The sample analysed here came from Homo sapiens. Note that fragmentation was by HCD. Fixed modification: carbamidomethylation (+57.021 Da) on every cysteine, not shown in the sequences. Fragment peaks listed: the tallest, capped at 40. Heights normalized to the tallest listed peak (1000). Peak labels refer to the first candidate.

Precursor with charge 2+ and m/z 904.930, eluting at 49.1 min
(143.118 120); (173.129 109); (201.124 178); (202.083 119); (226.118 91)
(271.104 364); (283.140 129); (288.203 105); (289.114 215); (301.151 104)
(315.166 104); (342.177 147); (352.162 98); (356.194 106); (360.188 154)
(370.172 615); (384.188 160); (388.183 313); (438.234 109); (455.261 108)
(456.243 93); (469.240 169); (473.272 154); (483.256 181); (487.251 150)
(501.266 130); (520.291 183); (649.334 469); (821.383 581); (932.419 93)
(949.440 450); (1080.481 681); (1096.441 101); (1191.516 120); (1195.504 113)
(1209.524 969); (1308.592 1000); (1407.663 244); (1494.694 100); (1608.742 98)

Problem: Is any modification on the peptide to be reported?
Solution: No, none to report.

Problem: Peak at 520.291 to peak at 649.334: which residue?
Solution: A difference of 129.043 is observed; it matches glutamate (E), residue mass 129.043.

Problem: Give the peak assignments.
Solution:
288.203	y2
520.291	y4
649.334	y5
821.383	y7
949.440	y8
1080.481	y9
1209.524	y10
1308.592	y11
1407.663	y12
1494.694	y13
1608.742	y15
201.124	b2
315.166	b4
501.266	b6
932.419	y8-NH3
1191.516	y10-H2O
384.188	b5-H2O
483.256	b6-H2O
173.129	a2
473.272	a6
202.083	internal SGG
289.114	internal SGGS
301.151	internal GGSV

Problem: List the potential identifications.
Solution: ISGGSVVEMQGDEMTRI (99%)